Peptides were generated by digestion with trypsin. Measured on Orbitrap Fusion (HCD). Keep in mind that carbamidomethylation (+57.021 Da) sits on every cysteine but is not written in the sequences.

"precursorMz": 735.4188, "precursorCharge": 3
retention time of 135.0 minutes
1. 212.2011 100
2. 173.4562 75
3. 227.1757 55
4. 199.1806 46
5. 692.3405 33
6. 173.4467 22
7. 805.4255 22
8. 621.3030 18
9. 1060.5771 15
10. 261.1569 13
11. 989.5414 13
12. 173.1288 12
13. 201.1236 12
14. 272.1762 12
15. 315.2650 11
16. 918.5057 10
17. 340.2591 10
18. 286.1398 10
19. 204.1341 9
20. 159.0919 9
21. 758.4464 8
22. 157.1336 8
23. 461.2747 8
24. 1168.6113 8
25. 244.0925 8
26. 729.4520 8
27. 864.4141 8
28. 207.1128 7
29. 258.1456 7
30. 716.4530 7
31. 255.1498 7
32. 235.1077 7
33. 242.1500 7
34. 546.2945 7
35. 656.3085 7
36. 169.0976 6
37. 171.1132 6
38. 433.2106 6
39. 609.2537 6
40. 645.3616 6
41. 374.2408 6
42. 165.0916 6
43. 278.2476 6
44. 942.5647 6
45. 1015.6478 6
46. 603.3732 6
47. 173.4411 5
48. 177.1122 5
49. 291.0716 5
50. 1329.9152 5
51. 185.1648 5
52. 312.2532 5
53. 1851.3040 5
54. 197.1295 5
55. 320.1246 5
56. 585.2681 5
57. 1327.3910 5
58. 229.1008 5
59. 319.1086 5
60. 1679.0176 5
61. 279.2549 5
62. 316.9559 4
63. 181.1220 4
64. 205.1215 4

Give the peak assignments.
a2 at 199.1806, b2 at 227.1757, int VAA at 242.1500, int SVA at 258.1456, y2 at 261.1569, int ACS at 319.1086, int DGF at 320.1246, b3 at 340.2591, y3 at 374.2408, int DGFI at 433.2106, y4 at 461.2747, y5 at 621.3030, y6 at 692.3405, b7 at 758.4464, y7 at 805.4255, y8 at 918.5057, y9 at 989.5414, y10 at 1060.5771

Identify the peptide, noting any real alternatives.
1) LILVDGFISSVAALLACSLNK, very strong, 99%

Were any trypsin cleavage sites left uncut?
None present.

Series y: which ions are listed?
y2, y3, y4, y5, y6, y7, y8, y9 and y10.

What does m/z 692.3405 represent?
Identity of m/z 692.3405: y6 - the last 6 residues (ACSLNK), charge 1+.

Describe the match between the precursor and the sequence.
The expected m/z is 735.4168, making the error +2.7 ppm.